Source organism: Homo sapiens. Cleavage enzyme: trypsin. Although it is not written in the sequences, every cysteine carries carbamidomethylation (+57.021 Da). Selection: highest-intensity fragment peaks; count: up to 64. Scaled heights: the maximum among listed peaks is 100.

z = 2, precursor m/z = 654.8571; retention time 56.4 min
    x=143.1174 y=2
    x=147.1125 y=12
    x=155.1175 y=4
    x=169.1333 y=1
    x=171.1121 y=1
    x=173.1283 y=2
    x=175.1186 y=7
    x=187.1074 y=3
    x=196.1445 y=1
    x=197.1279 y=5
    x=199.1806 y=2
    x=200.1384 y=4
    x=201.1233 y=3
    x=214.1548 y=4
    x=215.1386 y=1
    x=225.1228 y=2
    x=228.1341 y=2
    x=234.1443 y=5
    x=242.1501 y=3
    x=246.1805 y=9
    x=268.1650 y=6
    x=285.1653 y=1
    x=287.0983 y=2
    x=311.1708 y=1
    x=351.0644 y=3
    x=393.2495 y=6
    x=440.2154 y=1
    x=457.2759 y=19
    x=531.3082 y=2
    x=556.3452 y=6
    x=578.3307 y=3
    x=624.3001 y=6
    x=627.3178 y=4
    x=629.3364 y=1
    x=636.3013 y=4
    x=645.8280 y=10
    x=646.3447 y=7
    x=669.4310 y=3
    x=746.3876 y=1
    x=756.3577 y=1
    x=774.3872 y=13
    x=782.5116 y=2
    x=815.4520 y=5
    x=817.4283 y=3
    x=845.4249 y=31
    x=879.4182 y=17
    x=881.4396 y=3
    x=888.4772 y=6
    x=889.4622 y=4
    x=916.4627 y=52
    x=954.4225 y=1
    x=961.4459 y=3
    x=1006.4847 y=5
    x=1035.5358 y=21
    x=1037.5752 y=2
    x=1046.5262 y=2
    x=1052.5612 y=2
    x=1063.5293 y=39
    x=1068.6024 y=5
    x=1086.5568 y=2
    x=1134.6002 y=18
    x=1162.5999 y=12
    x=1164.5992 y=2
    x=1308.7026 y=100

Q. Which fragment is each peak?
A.
mz,ion
147.1125,y1
246.1805,y2
393.2495,y3
285.1653,b2
627.3178,b6
774.3872,b7
845.4249,b8
916.4627,b9
1063.5293,b10
1162.5999,b11
1134.6002,y11-H2O
746.3876,a7
817.4283,a8
1035.5358,a10
646.3447,parent-NH3^2+
1308.7026,parent

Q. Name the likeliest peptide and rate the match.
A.
- RQPSSAFAAFVK | 0.99

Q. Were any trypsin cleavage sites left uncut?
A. After R1; 1 in total.

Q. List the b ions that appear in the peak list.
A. b2, b6, b7, b8, b9, b10 and b11.

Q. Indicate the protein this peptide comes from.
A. Complement C3 (C3, P01024), residues 1060 to 1071.

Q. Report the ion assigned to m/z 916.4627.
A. The annotation at m/z 916.4627 is b9, which stands for the first 9 residues (RQPSSAFAA), charge 1+.